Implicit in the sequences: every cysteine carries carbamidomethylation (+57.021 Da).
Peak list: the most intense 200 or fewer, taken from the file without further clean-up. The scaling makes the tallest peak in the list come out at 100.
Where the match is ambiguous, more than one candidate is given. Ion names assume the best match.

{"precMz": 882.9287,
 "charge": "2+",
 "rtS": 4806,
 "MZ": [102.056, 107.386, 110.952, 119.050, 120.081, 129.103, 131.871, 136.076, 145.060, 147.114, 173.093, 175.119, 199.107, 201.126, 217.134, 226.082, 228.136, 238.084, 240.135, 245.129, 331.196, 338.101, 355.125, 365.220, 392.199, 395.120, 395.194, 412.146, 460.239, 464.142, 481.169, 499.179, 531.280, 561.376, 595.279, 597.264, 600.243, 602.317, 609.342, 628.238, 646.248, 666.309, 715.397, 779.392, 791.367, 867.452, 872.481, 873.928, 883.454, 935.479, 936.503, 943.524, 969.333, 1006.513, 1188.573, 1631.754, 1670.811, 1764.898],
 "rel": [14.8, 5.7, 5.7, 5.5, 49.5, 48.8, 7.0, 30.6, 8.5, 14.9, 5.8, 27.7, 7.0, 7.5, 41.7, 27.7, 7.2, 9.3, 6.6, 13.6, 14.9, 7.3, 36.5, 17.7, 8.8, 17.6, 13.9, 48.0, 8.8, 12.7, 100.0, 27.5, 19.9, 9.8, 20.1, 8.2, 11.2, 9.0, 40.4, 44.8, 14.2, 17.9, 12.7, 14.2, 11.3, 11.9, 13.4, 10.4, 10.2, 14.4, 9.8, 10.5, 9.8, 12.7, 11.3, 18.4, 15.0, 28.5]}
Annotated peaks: {"481.169": "b5-H2O", "120.081": "immonium F", "129.103": "y1-H2O", "412.146": "b4", "628.238": "b6-H2O", "355.125": "b3", "226.082": "b2", "499.179": "b5", "595.279": "y5", "531.280": "y5-CH4SO", "666.309": "y6", "395.120": "b4-NH3", "331.196": "y3-CH4SO", "147.114": "y1", "102.056": "immonium E", "935.479": "y9", "646.248": "b6", "779.392": "y7", "395.194": "y3", "715.397": "y7-CH4SO", "1006.513": "y10", "873.928": "p-H2O 2+", "602.317": "y6-CH4SO", "460.239": "y4-CH4SO", "145.060": "int GS", "338.101": "b3-NH3", "228.136": "int AGV"}
Proposed sequence: (pyro)-QNEGSFLAGVLAAEM(ox)TK (firm, 99%)
Modifications: cyclisation to pyroglutamate on the N-terminus and oxidation on M15
Molecular formula: C76H121N19O27S
Theoretical neutral mass: 1763.8400 Da
Error: +1.6 ppm
Bonds covered: 12 of 16
Observed mass: 1763.843 Da

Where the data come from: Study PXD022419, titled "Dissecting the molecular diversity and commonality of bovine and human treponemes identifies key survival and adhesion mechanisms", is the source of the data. The sample: organism: Treponema sp. T19; material: cell pellet. The digesting enzyme was trypsin. Spectra were acquired on Q Exactive.